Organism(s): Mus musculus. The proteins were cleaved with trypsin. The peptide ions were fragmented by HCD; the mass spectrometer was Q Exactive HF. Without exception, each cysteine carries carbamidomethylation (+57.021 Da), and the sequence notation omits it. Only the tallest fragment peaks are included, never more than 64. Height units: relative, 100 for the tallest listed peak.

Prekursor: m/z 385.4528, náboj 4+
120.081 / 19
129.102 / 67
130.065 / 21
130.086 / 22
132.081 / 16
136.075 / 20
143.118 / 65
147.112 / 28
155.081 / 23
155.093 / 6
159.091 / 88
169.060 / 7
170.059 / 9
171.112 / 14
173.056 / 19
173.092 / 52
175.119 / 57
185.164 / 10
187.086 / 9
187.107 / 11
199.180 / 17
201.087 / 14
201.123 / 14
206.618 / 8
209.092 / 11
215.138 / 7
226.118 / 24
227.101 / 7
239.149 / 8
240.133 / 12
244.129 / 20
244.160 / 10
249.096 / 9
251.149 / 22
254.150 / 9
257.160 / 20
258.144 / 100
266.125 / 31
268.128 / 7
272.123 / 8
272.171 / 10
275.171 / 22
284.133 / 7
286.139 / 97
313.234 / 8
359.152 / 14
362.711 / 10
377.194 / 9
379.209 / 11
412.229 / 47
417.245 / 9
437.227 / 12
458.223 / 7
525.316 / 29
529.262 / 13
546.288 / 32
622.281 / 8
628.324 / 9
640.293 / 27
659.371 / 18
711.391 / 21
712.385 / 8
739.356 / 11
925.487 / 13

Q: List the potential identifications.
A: AEGIDKDVWLHQK (0.99)

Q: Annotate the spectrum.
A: {"147.112": "y1+", "275.171": "y2+", "412.229": "y3+", "206.618": "y3++", "525.316": "y4+", "711.391": "y5+", "925.487": "y7+", "201.087": "b2+", "129.102": "y1-H2O+", "130.086": "y1-NH3+", "257.160": "y2-H2O+", "258.144": "y2-NH3+", "173.092": "a2+", "286.139": "internal-GID", "379.209": "internal-LHQ", "437.227": "internal-WLH", "458.223": "internal-DKDV", "159.091": "immonium W"}

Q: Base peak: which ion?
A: Assignment for m/z 258.144: y2-NH3+, i.e. the last 2 residues (QK), charge 1+ after loss of ammonia.

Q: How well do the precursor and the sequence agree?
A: Calculated m/z 385.4545 implies an error of -4.4 ppm.

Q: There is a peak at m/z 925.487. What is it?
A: The signal at m/z 925.487 is annotated y7+: the last 7 residues (DVWLHQK), charge 1+.